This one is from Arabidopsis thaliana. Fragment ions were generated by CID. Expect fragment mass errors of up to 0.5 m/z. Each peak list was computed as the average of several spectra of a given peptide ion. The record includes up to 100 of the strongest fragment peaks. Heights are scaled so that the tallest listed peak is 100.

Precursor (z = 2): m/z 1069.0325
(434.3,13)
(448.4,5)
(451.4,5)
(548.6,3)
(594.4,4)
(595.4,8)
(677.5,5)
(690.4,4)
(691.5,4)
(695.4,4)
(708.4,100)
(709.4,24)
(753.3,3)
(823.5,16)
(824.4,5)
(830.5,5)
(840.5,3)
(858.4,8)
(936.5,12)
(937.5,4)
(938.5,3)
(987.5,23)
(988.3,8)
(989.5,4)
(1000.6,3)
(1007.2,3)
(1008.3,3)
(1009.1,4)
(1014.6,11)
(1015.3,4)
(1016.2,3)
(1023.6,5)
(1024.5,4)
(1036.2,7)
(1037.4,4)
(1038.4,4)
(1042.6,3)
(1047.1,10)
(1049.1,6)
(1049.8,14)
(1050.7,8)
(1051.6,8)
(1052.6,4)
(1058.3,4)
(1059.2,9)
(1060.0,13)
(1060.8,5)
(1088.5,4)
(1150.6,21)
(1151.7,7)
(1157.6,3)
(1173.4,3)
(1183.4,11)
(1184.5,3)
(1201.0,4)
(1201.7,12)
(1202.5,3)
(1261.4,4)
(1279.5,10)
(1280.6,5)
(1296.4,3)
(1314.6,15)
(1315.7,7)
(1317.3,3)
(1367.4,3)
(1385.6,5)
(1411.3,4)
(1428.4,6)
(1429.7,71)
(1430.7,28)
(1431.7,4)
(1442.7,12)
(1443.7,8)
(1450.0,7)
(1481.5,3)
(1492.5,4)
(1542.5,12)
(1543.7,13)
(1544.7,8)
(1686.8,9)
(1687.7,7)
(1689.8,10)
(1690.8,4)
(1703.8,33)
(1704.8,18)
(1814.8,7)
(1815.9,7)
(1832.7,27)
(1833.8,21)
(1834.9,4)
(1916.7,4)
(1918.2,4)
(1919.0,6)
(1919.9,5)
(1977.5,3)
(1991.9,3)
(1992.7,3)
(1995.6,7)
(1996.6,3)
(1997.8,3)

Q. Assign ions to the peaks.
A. y3 +WSR = 448.4; y4 +F = 595.4; y5 +L = 708.4; y6 +D = 823.5; y7 +L = 936.5; y8 +L = 1049.8; y9 +T = 1150.6; y10 +E = 1279.5; y11 +Y = 1442.7; y12 +T = 1543.7; y13 +C(+57.02) = 1703.8; b1 +(+304.21)-E = 434.3; b2 +C(+57.02) = 594.4; b3 +T = 695.4; b4 +Y = 858.4; b5 +E = 987.5; b6 +T = 1088.5; b7 +L = 1201.7; b8 +L = 1314.6; b9 +D = 1429.7; b10 +L = 1542.5; b11 +F = 1689.8; y5-H2O = 690.4; y13-NH3 = 1686.8; b4-H2O = 840.5; b7-H2O = 1183.4; a4 = 830.5; precursor-H2O 2+ = 1060.0; y5 M+1 = 709.4; y6 M+1 = 824.4; y7 M+1 = 937.5; b5 M+1 = 988.3; y8 M+1 = 1050.7; y9 M+1 = 1151.7; b7-H2O M+1 = 1184.5; b7 M+1 = 1202.5; y10 M+1 = 1280.6; b8 M+1 = 1315.7; b9 M+1 = 1430.7; y11 M+1 = 1443.7; y12 M+1 = 1544.7; y13-NH3 M+1 = 1687.7; b11 M+1 = 1690.8; y13 M+1 = 1704.8

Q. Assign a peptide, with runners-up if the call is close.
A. (+304.21)-EC(+57.02)TYETLLDLFWSR
Conf.: 99%

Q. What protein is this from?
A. Peptide methionine sulfoxide reductase A2 (MRSA2, Q9LY15), residues 113 to 126.

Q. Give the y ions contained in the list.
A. y3, y4, y5, y6, y7, y8, y9, y10, y11, y12 and y13.